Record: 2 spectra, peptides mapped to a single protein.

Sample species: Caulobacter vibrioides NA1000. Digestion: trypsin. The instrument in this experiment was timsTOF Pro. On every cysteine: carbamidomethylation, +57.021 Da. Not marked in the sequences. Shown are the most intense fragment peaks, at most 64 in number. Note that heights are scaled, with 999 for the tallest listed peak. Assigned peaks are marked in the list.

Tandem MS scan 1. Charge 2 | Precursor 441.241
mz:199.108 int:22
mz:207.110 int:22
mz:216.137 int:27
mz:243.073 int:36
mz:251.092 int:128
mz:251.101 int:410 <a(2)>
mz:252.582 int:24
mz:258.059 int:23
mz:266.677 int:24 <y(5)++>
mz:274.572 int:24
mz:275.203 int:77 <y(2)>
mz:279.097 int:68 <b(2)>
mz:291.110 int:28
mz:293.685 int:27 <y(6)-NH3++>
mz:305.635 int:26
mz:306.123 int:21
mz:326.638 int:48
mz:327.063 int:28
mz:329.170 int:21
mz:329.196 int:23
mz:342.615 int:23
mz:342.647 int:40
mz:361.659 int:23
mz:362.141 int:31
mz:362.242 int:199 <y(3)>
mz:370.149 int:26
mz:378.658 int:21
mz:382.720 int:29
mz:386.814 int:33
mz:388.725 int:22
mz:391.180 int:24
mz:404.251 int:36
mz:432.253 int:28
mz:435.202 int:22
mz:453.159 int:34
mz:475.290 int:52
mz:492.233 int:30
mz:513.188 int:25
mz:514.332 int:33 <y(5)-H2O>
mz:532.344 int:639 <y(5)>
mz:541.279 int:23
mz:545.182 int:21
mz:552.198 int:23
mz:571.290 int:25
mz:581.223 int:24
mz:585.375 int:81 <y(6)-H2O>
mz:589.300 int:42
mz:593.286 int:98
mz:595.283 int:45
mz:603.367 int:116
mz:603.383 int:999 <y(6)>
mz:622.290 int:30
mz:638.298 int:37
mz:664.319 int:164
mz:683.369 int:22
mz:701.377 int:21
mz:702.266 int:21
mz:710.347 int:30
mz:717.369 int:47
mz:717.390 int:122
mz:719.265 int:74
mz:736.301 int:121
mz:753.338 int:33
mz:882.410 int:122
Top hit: DYAGISKK (95%)

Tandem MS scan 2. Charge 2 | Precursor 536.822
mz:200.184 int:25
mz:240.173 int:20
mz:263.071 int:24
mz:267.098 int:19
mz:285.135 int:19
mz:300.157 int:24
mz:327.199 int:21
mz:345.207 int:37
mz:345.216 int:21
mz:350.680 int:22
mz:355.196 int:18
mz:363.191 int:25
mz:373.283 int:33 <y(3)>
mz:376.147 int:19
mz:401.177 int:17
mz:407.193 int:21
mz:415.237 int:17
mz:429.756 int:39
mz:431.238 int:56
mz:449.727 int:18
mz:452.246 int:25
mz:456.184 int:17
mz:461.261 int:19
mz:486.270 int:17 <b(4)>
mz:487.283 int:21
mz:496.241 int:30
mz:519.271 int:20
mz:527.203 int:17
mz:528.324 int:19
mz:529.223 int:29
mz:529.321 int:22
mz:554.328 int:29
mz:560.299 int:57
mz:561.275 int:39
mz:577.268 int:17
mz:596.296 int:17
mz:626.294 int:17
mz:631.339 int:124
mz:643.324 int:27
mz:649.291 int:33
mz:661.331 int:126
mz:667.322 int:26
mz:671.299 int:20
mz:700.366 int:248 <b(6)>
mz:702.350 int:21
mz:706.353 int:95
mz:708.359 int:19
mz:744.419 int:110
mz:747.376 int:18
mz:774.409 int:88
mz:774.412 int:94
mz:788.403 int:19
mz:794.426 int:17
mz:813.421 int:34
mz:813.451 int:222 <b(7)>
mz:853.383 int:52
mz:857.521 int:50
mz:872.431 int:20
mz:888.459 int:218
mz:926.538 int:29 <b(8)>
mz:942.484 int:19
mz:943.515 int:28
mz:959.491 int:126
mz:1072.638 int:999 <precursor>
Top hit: VRETVDLIK (95%)

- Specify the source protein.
  4-hydroxy-2-oxoglutarate aldolase/2-dehydro-3-deoxyphosphogluconate aldolase (CCNA_01562, A0A0H3C6Y5).

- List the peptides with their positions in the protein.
  DYAGISKK (202-209), VRETVDLIK (210-218).

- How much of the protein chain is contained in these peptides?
  Residue count: 17 covered of 224 total (8%).